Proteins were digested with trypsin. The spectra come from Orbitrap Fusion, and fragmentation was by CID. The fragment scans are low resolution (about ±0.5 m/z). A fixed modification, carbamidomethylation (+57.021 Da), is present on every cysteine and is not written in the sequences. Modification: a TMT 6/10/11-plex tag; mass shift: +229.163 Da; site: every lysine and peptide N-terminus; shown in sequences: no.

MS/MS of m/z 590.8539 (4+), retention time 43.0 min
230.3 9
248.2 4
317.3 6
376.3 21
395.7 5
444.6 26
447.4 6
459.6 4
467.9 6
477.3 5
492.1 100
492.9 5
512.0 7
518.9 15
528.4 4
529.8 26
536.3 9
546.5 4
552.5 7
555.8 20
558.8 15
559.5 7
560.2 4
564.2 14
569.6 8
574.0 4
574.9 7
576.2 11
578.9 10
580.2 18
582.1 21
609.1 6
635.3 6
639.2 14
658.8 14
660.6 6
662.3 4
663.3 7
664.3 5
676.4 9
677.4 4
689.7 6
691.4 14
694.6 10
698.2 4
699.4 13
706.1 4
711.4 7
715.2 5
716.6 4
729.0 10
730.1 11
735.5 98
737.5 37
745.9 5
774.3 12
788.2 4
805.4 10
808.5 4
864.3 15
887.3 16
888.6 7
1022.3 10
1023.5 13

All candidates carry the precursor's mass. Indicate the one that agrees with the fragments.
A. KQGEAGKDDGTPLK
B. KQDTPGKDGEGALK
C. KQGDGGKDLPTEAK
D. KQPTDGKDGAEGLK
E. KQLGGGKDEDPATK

Choice C (KQGDGGKDLPTEAK).

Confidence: high
Annotated peaks:
492.1: y10³⁺ or b8³⁺
737.5: y10²⁺ or b8²⁺
529.8: b9³⁺
444.6: b4²⁺ or y6²⁺
376.3: y1
774.3: y5
576.2: y3
447.4: y2